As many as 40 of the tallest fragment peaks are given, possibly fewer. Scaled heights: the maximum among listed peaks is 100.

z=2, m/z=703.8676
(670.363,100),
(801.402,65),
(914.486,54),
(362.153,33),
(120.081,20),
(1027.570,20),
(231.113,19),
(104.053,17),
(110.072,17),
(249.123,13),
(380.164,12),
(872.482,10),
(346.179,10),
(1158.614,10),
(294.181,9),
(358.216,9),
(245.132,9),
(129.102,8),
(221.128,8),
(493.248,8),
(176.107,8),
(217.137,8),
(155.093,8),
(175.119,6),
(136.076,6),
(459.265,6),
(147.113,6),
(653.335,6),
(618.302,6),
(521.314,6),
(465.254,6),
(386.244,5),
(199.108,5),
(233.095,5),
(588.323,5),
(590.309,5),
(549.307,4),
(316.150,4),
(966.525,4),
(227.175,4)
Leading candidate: FTMLLMPNGNIR, almost certain, 99%
Formula: C62H103N17O16S2; Theoretical neutral mass: 1405.7210 Da; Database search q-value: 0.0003; Species: Nematostella vectensis; Neutral mass: 1405.721 Da
Identified fragments:
(670.363,100) y6,
(801.402,65) y7,
(914.486,54) y8,
(362.153,33) b3-H2O,
(120.081,20) immonium F,
(1027.570,20) y9,
(231.113,19) b2-H2O,
(104.053,17) immonium M,
(110.072,17) unknown,
(249.123,13) b2,
(380.164,12) b3,
(872.482,10) unknown,
(346.179,10) int TML,
(1158.614,10) y10,
(294.181,9) unknown,
(358.216,9) int MLL,
(245.132,9) int ML,
(129.102,8) unknown,
(221.128,8) a2,
(493.248,8) b4,
(176.107,8) unknown,
(217.137,8) int ML-CO,
(155.093,8) unknown,
(175.119,6) y1,
(136.076,6) unknown,
(459.265,6) y4,
(147.113,6) unknown,
(653.335,6) y6-NH3,
(618.302,6) unknown,
(521.314,6) unknown,
(465.254,6) a4,
(386.244,5) unknown,
(199.108,5) unknown,
(233.095,5) int TM,
(588.323,5) b5-H2O,
(590.309,5) unknown,
(549.307,4) unknown,
(316.150,4) unknown,
(966.525,4) unknown,
(227.175,4) int LL

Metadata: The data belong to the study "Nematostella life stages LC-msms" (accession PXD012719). The sample was obtained from Nematostella vectensis. Proteolysis was carried out with trypsin. The experiment used Q Exactive as its mass spectrometer. Processing: isotope clusters collapsed and converted to charge 1; other peaks left as measured.